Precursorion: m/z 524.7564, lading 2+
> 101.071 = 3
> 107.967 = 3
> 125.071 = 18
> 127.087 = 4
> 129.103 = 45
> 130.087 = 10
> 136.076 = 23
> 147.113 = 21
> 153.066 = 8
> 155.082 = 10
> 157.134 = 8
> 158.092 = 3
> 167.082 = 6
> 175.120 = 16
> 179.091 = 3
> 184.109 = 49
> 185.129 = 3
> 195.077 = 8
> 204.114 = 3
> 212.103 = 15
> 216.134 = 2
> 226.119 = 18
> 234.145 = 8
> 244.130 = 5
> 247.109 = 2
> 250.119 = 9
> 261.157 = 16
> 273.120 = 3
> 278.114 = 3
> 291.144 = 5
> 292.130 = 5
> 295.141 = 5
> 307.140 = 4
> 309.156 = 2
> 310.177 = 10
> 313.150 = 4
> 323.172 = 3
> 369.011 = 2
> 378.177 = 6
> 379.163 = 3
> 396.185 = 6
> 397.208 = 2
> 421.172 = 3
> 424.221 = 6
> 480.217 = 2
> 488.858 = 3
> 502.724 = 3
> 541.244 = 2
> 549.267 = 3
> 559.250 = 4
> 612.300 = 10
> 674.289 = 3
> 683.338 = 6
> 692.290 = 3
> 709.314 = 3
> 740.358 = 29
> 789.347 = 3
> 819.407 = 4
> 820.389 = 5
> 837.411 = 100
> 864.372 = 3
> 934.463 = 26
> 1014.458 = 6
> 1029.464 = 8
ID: NPPGASTYNK
Posterior probability: 99%
Not ruled out: none found
Calculated monoisotopic mass: 1047.4985 Da
Mass error: -0.3 ppm
Intensity explained: 72%
Bonds covered: 8 of 9
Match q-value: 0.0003
Species: Homo sapiens
Matched peaks: 127.09 -> internal PG-CO, 129.10 -> y1-H2O, 130.09 -> y1-NH3, 136.08 -> Y immonium, 147.11 -> y1, 155.08 -> internal PG, 184.11 -> a2, 195.08 -> b2-NH3, 212.10 -> b2, 226.12 -> internal PGA, 244.13 -> y2-NH3, 250.12 -> internal YN-CO, 261.16 -> y2, 278.11 -> internal YN, 291.14 -> b3-H2O, 292.13 -> b3-NH3, 309.16 -> b3, 313.15 -> internal PGAS, 323.17 -> internal PPGA, 379.16 -> internal TYN, 424.22 -> y3, 612.30 -> y5, 683.34 -> y6, 740.36 -> y7, 819.41 -> y8-H2O, 820.39 -> y8-NH3, 837.41 -> y8, 934.46 -> y9

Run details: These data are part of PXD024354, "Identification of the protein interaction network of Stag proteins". Organism(s): Homo sapiens. Sample conditions: strain: HCT116 RAD21-mAID-mClover OsTIR1; material: chromatin-bound protein immunoprecipitate. Proteolytic enzyme: trypsin. Acquisition instrument: Q Exactive. Where isotope peaks gave a fragment's charge, it was converted to its singly charged m/z.